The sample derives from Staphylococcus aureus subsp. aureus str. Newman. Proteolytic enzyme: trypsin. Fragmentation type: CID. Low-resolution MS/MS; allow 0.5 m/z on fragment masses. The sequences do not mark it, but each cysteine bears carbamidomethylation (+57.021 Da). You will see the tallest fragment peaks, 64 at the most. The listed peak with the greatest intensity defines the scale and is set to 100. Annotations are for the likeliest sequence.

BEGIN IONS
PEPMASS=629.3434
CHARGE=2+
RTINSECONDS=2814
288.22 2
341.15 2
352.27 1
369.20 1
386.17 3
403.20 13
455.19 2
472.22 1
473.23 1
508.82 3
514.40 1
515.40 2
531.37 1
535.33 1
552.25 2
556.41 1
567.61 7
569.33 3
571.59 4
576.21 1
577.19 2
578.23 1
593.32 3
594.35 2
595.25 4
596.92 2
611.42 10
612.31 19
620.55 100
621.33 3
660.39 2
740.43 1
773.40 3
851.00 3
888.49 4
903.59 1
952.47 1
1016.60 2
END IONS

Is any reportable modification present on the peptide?
No, none.

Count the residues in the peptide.
A total of 10 residues.

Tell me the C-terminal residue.
Arginine, symbol R.

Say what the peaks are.
- 620.55: precursor-H2O++
- 888.49: y7+
- 773.40: y6+
- 508.82: y8++
- 1016.60: y8+
- 288.22: y2+
- 531.37: y4+

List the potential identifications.
#1 QLKDIENEIR	99%

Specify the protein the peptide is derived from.
Uncharacterized protein (NWMN_2160, A0A0H3KI87), residues 37 to 46.

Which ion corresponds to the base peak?
The signal at m/z 620.55 is annotated precursor-H2O++: the whole peptide after loss of water.

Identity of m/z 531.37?
The m/z 531.37 peak is y4+, meaning the last 4 residues (NEIR), charge 1+.